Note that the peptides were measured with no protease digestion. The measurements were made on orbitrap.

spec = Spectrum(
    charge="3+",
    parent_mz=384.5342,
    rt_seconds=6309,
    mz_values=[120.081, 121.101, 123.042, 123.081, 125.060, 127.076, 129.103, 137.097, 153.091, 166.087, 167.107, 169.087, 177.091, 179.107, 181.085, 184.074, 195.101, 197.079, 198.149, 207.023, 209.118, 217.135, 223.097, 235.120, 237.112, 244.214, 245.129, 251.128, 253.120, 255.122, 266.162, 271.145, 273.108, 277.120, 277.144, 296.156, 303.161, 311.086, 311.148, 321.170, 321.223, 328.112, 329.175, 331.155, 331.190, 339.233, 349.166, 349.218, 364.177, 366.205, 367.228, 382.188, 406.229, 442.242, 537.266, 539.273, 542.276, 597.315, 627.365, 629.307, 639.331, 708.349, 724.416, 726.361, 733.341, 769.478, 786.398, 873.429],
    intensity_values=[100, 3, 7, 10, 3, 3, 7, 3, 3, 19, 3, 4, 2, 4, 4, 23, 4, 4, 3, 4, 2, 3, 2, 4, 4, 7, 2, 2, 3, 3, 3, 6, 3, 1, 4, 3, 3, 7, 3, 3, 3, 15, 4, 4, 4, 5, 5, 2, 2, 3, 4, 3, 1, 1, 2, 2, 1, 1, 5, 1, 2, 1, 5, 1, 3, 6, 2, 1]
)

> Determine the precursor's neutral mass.
Evaluating 3 × (m/z − 1.00728) gives 1150.581 Da.

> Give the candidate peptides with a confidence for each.
FPHKFEISF, near certain

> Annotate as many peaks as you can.
120.081 (imm F); 166.087 (y1); 366.205 (y3); 217.135 (a2); 303.161 (y7³⁺); 382.188 (b3); 253.120 (y2); 364.177 (b3-H2O); 245.129 (b2); 639.331 (int. PHKFE); 786.398 (b6); 542.276 (int. HKFE)